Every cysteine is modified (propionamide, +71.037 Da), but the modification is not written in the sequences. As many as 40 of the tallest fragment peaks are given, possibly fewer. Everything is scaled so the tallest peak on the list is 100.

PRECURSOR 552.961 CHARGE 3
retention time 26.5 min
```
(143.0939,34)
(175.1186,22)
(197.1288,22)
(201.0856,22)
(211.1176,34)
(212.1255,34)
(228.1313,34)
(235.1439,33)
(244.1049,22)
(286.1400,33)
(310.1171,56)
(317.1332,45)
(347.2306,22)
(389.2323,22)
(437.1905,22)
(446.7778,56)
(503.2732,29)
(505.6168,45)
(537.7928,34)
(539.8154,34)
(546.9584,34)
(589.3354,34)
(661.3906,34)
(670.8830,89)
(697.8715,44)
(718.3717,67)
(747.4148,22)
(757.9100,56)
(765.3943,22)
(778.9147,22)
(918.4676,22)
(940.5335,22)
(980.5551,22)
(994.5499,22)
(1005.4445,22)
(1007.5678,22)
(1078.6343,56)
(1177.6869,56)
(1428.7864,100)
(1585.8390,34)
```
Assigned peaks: 446.7778 y7^2 | 1007.5678 y8 +D | 1078.6343 y9 +A | 539.8154 y9^2 | 1177.6869 y10 +V | 589.3354 y10^2 | 670.8830 y11^2 +Y | 757.9100 y12^2 +C | 1585.8390 y13 +A | 317.1332 b3 +AAC | 546.9584 parent-18^3 | 286.1400 internal VAD | 437.1905 internal CYV
Proposed peptides:
#1 AACYVADVKELYLK, probability 0.99
Modified residues: only the fixed ones
Molecular formula: C76H121N17O22S
Bonds covered: 7 of 13
Measured neutral mass: 1655.861 Da

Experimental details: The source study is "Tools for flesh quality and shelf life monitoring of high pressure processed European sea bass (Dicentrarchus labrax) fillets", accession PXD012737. Organism(s): Dicentrarchus labrax. Experimental condition: run type: pooled QC. Digestion protease: trypsin. Spectra were acquired on TripleTOF 5600.